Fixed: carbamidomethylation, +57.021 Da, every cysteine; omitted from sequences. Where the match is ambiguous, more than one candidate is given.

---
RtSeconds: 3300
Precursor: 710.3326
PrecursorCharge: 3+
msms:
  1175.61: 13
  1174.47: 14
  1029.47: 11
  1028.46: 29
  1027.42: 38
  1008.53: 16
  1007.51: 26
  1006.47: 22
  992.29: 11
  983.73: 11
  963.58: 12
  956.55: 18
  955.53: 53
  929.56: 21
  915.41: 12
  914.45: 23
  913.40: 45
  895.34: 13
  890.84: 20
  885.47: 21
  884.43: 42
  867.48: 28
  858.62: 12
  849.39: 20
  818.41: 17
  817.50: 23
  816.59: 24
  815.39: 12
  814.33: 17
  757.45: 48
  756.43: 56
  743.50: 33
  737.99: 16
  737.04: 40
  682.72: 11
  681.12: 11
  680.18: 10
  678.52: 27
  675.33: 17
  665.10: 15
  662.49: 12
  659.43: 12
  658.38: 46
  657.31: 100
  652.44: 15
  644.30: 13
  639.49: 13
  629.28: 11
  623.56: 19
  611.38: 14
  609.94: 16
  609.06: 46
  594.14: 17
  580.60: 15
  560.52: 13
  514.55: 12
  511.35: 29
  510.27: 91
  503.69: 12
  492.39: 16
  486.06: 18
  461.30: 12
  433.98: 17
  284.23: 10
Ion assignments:
  284.23 y2
  510.27 y4
  511.35 y4 isotope
  580.60 y10(2+)
  609.06 y11(2+)
  623.56 b12(2+)
  644.30 b5
  657.31 y5
  737.04 b14(2+)
  743.50 y14(2+)
  756.43 y6
  814.33 b7
  867.48 y7-NH3
  884.43 y7
  885.47 y7 isotope
  895.34 b8-H2O
  913.40 b8
  914.45 b8 isotope
  955.53 y8
  956.55 y8 isotope
  992.29 b18(2+)
  1027.42 b10
  1028.46 b10 isotope
  1174.47 b11
Top hit: YGEM(ox)M(ox)LGVGGFAQVFPEHK
Conf.: 99%
Close rivals: -
Modifications: oxidation on M4 and oxidation on M5
Molecular formula: C96H141N23O28S2
Calculated mass: 2127.9758 Da
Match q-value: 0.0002
Neutral mass: 2127.976 Da

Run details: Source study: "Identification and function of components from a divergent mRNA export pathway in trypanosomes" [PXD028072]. This one is from Trypanosoma cruzi Dm28c. The protease here was trypsin. Source instrument: LTQ Orbitrap XL ETD. Fragment m/z values are accurate only to about 0.5.